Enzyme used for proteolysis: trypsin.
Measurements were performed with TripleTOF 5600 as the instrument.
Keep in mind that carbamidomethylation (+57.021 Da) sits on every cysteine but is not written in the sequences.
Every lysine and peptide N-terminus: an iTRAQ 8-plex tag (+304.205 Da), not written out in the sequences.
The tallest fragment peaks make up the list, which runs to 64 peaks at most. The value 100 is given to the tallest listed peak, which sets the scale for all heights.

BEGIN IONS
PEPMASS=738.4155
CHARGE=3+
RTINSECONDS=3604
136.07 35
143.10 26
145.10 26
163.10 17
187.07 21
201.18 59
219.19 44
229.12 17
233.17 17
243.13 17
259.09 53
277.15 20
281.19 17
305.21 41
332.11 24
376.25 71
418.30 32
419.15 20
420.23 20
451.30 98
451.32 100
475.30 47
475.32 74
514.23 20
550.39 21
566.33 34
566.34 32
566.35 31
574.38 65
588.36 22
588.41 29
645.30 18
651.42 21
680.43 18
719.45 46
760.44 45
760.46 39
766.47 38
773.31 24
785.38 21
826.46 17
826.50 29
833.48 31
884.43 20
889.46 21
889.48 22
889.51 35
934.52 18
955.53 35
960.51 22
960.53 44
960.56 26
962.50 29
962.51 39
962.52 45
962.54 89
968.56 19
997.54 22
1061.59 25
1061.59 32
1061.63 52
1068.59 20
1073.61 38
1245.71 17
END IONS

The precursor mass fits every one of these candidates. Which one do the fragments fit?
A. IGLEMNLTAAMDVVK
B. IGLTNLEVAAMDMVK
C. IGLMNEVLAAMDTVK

C.

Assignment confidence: 99%
Peak annotations: y1 = 451.32 | b2 = 475.32 | b4 = 719.45 | b6 = 962.52 | tag ion = 305.21 | y4 = 766.47 | b1 = 418.30 | b7 = 1061.59 | b5 = 833.48 | b3 = 588.41 | y14-18^2+ = 889.48 | y2 = 550.39 | b9 = 1245.71